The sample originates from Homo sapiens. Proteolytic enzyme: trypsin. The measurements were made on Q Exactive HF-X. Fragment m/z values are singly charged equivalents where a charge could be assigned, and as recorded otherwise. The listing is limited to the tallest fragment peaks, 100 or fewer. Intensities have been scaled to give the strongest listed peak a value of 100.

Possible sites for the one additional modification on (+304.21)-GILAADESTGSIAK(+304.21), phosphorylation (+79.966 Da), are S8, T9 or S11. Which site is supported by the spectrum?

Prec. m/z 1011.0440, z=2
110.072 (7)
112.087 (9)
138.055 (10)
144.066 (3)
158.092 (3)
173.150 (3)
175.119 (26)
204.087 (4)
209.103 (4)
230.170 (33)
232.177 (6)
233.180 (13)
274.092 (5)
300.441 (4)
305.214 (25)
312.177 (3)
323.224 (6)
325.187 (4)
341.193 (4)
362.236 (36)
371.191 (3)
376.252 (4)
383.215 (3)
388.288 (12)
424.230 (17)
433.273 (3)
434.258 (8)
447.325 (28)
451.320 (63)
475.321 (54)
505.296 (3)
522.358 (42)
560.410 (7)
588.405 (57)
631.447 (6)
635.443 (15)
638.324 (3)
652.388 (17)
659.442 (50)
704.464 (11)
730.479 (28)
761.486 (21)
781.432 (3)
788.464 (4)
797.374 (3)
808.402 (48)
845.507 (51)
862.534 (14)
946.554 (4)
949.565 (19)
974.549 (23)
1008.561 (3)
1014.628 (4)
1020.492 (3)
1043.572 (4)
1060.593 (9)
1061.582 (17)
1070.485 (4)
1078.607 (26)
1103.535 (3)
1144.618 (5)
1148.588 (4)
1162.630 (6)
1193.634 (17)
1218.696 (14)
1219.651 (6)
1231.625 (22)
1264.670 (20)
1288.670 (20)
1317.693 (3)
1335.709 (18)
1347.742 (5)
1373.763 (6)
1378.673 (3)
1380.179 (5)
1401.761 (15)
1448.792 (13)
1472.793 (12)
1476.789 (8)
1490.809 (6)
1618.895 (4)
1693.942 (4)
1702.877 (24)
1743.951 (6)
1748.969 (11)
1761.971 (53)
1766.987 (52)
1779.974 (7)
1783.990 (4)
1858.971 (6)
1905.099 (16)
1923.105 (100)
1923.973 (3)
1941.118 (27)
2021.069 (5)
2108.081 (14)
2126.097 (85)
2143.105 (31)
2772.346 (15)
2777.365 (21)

Modification at S11 explains b9+ at 1162.630 and b10+ at 1219.651; modification at T9 does not. Localization to S11 is in line with b8+ at 1061.582, b9+ at 1162.630 and b10+ at 1219.651; localization to S8 is not. Site assignment: S11 ((+304.21)-GILAADESTGS(+79.97)IAK(+304.21)).

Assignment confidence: 99%
Interpreted peaks: [(451.320, "y1+"), (588.405, "b3+"), (475.321, "b2+"), (845.507, "b6+"), (659.442, "b4+"), (522.358, "y2+"), (362.236, "b1+"), (730.479, "b5+"), (447.325, "a2+"), (1078.607, "y8-H3PO4+"), (305.214, "tag ion"), (974.549, "b7+"), (761.486, "y5-H3PO4+"), (1264.670, "y10-H3PO4+"), (1288.670, "b11-H3PO4+"), (949.565, "y7-H3PO4+"), (1335.709, "y11-H3PO4+"), (1061.582, "b8+"), (1193.634, "y9-H3PO4+"), (1401.761, "b12-H3PO4+"), (635.443, "y3+"), (862.534, "y6-H3PO4+"), (1448.792, "y12-H3PO4+"), (1472.793, "b13-H3PO4+"), (704.464, "y4-H3PO4+"), (560.410, "a3+"), (1162.630, "b9+"), (1219.651, "b10+"), (631.447, "a4+"), (1144.618, "b9-H2O+"), (1043.572, "b8-H2O+"), (946.554, "a7+"), (371.191, "int LAAD")]